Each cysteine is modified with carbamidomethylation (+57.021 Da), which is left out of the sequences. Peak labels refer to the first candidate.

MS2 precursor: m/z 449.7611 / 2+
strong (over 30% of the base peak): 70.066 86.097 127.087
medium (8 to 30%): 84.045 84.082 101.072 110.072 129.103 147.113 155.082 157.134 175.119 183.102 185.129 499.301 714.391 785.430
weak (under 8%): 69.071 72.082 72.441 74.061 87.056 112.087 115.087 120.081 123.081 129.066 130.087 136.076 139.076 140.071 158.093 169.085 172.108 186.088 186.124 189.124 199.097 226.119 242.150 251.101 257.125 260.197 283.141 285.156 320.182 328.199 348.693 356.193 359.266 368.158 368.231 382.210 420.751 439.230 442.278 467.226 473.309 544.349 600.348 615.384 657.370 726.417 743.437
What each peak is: 70.07 -> immonium P, 74.06 -> immonium T, 86.10 -> immonium L/I, 101.07 -> int AG-CO, 112.09 -> immonium R-NH3, 127.09 -> int GP-CO, 129.07 -> int AG, 155.08 -> int GP, 157.13 -> a2, 158.09 -> y1-NH3, 175.12 -> y1, 185.13 -> b2, 186.09 -> int AGG, 242.15 -> b3, 320.18 -> y7-H2O^2, 348.69 -> y8-H2O^2, 368.23 -> y3-NH3, 382.21 -> b5-H2O, 439.23 -> b6-H2O, 442.28 -> y4, 499.30 -> y5, 600.35 -> y6, 657.37 -> y7, 714.39 -> y8, 785.43 -> y9
Top hit: IAGGTGGPLR - 0.99
Monoisotopic mass: 897.5032 Da | Explained intensity: 64% | Bond coverage: 7 of 9 | From protein: Putative cyclase (NITMOv2_2228, A0A0K2GCQ4) | Residues: 259-268 | Organism: Nitrospira moscoviensis | Observed mass: 897.508 Da | Residues the ladder does not order: G7-L9

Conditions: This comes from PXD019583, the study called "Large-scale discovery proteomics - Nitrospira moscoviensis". Taxon: Nitrospira moscoviensis. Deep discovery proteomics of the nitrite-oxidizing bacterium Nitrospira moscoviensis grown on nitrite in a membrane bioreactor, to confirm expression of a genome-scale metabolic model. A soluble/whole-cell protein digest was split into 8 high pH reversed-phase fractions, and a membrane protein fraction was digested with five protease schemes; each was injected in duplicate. Sample details: strain: M-1; genome: NZ_CP011801.1; material: cells; medium: NOB mineral salts medium with nitrite; setting: membrane bioreactor, steady state; extract: membrane protein fraction (DDM solubilised). enzyme=trypsin. Spectra were acquired on Q Exactive.